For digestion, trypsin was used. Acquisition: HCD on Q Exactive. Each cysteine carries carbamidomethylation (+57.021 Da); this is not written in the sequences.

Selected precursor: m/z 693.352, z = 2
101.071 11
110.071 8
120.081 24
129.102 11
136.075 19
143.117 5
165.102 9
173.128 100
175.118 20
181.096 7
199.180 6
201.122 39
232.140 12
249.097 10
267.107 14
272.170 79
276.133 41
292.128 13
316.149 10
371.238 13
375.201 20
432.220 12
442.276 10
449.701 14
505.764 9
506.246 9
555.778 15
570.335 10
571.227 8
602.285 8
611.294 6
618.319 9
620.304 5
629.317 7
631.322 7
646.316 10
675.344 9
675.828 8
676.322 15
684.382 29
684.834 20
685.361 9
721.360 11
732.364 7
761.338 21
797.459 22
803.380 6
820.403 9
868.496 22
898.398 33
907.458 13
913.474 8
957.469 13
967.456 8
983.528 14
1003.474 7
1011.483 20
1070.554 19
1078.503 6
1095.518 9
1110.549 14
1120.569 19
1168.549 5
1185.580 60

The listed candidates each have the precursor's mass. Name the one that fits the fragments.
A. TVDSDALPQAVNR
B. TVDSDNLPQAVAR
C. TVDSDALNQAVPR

C = TVDSDALNQAVPR. How many b and y ions match? 9 for A, 7 for B and 13 for C.

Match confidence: very high
Annotation:
- 173.128: a2
- 272.170: y2
- 1185.580: y11
- 201.122: b2
- 684.382: y6
- 797.459: y7
- 868.496: y8
- 684.834: p-17^2+
- 175.118: y1
- 1070.554: y10
- 983.528: y9
- 371.238: y3
- 101.071: immonium Q
- 570.335: y5
- 316.149: b3
- 442.276: y4
- 571.227: b6-18
- 1168.549: y11-17